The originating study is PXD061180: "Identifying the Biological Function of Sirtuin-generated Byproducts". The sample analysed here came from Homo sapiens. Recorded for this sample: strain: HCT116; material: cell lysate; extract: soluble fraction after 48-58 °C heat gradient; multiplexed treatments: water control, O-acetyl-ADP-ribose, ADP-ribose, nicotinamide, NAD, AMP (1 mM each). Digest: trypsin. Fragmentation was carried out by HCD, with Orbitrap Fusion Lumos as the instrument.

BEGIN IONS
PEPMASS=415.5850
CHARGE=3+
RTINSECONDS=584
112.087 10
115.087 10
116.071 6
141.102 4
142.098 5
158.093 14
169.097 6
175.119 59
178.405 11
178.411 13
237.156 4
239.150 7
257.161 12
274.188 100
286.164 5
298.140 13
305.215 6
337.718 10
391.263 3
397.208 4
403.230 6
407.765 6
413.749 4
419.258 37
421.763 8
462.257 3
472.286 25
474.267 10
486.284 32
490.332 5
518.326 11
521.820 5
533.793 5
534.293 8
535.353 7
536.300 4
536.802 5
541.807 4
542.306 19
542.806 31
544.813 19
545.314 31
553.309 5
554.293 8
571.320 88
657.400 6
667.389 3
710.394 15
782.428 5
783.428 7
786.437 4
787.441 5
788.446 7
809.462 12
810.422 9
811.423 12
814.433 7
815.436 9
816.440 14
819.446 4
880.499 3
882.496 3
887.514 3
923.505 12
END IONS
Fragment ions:
y(2): 274.188
y(5): 571.320
y(1): 175.119
b(1): 419.258
b(6)^2: 486.284
y(6)-17: 710.394
y(1)-17: 158.093
int. PAE: 298.140
y(7)-17: 809.462
y(2)-17: 257.161
b(2): 518.326
immonium R-17: 112.087
y(4): 474.267
b(3)^2: 337.718
y(5)-17: 554.293
b(5)^2: 421.763
b(3)-17: 657.400
tag ion: 305.215
int. PA: 169.097
y(3): 403.230
y(5)^2: 286.164
a(2): 490.332
y(5)-18: 553.309
y(7)^2: 413.749
int. PAEV: 397.208
int. PA-28: 141.102
a(1): 391.263
Possible identities:
  (+304.21)-NVRPAEVR	0.99
Modified residues: a TMTpro tag on the N-terminus
Chemical formula: C47[13C]7H94N16[15N]2O15
Precursor error: +0.8 ppm
Intensity explained: 60%
Bonds covered: 7 of 7
Measured neutral mass: 1243.733 Da
Residues whose order the peaks leave open: none